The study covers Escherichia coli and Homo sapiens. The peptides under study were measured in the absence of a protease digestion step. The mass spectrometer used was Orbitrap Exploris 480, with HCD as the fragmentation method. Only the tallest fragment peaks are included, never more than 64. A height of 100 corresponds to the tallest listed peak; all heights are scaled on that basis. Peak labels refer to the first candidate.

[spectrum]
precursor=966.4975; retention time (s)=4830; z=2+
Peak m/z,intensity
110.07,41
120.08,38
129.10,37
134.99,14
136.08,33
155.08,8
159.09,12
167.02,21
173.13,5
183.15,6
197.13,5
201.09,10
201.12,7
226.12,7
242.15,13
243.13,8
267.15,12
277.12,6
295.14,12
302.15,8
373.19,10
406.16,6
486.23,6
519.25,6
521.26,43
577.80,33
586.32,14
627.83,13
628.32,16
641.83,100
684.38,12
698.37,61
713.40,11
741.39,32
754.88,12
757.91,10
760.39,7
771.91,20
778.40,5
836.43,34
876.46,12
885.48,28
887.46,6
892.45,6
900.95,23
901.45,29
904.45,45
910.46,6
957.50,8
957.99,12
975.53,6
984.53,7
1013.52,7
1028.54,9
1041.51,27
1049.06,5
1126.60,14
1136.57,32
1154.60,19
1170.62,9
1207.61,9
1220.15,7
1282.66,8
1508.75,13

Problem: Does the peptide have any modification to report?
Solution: Negative.

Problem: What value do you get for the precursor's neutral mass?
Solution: Evaluating 2 × (m/z − 1.00728) gives 1930.980 Da.

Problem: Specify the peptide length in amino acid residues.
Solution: Residues: 16.

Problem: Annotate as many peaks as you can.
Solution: 778.40 y(6) | 1028.54 y(8) +HL | 486.23 b(4) | 741.39 b(7) +AAI | 904.45 b(8) +Y | 1041.51 b(9) +H | 521.26 b(9) 2+ | 1154.60 b(10) +L | 577.80 b(10) 2+ | 1282.66 b(11) +Q | 641.83 b(11) 2+ | 698.37 b(12) 2+ +L | 771.91 b(13) 2+ +F | 836.43 b(14) 2+ +E | 900.95 b(15) 2+ +E | 243.13 y(2)-H2O | 519.25 y(4)-H2O | 760.39 y(6)-H2O | 713.40 a(7) | 876.46 a(8) | 1013.52 a(9) | 1126.60 a(10) | 957.50 precursor-H2O 2+ | 957.99 precursor-NH3 2+ | 201.09 int(EA) | 242.15 int(LQ) | 277.12 int(FE) | 406.16 int(FEE) | 110.07 imm H | 120.08 imm F | 136.08 imm Y | 901.45 b(15) 2+ isotope

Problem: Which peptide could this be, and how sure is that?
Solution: REAEAAIYHLQLFEEL
Confidence: high

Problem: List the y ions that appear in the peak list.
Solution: y6 and y8.

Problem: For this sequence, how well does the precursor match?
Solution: m/z calculated: 966.4967. Resulting error: +0.8 ppm.

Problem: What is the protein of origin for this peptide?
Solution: Pyruvate kinase PKM (PKM, P14618, Homo sapiens), residues 383 to 398.